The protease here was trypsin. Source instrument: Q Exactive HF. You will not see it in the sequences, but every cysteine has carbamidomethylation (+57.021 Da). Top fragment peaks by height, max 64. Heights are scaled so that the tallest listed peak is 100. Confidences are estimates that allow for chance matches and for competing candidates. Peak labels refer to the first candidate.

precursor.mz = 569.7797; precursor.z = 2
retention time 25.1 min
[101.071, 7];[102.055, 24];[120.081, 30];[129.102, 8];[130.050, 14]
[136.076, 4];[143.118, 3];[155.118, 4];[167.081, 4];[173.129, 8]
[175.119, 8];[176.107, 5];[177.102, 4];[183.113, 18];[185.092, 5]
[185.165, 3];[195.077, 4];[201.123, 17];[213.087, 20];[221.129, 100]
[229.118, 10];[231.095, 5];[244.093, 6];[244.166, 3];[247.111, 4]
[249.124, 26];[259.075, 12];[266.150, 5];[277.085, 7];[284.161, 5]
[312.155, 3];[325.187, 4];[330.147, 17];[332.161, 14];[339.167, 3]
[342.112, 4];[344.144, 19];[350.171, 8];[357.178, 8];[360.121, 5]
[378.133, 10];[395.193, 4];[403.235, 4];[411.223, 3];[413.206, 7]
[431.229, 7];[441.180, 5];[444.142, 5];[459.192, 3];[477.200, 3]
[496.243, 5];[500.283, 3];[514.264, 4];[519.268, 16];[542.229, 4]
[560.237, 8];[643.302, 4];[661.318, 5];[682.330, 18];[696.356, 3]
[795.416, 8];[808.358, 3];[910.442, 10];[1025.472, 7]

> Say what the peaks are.
y1 +R = 175.119 | y4 +GTW = 519.268 | y5 +Y = 682.330 | y6 +L = 795.416 | y7 +D = 910.442 | y8 +D = 1025.472 | b2 +LD = 229.118 | b3 +D = 344.144 | a2 = 201.123 | Y immonium = 136.076

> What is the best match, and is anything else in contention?
LDDLYGTWR, firm

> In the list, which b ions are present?
b2 and b3.

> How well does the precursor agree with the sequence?
We calculate m/z 569.7800, so the error is -0.5 ppm.

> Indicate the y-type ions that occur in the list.
y1, y4, y5, y6, y7 and y8.